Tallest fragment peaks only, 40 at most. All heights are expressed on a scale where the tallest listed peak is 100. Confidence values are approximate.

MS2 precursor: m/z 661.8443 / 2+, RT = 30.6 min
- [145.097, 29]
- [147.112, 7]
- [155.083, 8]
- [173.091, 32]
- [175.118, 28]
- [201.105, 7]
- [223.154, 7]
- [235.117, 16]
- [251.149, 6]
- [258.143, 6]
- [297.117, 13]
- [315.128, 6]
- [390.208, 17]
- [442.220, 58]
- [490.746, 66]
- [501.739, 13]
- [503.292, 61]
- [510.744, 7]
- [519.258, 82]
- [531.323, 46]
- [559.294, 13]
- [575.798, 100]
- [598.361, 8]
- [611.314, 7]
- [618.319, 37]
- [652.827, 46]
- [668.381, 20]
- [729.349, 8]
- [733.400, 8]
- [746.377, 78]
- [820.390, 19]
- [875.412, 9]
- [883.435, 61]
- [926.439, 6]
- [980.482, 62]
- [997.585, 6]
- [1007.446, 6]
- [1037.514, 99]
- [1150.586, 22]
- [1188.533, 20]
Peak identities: 175.118 y1 +R | 390.208 y3 +QS | 503.292 y4 +L | 618.319 y5 +D | 746.377 y6 +Q | 883.435 y7 +H | 442.220 y7²⁺ | 980.482 y8 +P | 490.746 y8²⁺ | 1037.514 y9 +G | 519.258 y9²⁺ | 1150.586 y10 +L | 575.798 y10²⁺ | 611.314 y11²⁺ +A | 173.091 b2 +TA | 820.390 b8 | 729.349 y6-NH3 | 510.744 y9-NH3²⁺ | 155.083 b2-H2O | 559.294 b6-H2O | 145.097 a2 | 235.117 int. PH
Possible peptides: {"TALGPHQDLQSR": 0.99}
Chemical formula: C55H91N19O19
Backbone bonds with an ion: 10 of 11
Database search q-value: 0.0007
Protein's organism: Arabidopsis thaliana
Measured neutral mass: 1321.674 Da

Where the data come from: This sample is of Arabidopsis thaliana origin. The study maps the protein interaction landscape of the plant SnRK1 kinase complex in Arabidopsis. This part holds affinity purification–mass spectrometry runs of GSrhino-tagged SnRK1 subunits and interactors, expressed in cell cultures or seedlings, with some experiments using DSP cross-linking or digitonin. Digest: trypsin.